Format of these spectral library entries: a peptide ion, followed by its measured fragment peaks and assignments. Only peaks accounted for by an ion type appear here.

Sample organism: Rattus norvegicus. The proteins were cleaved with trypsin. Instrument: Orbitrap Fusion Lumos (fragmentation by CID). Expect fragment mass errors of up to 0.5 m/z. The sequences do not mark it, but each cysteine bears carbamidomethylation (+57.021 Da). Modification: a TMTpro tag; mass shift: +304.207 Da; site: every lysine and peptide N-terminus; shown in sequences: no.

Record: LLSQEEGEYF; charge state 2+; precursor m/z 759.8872
- [329.15 331] = y2
- [418.35 79] = b1
- [531.35 325] = b2
- [618.51 66] = b3
- [644.28 94] = y5
- [746.40 161] = b4
- [751.00 240] = precursor-H2O++
- [875.51 224] = b5
- [988.41 64] = y8
- [1004.57 269] = b6
- [1061.59 77] = b7
- [1190.61 1000] = b8
- [1191.64 253] = b8 iso1
Confidence: 99%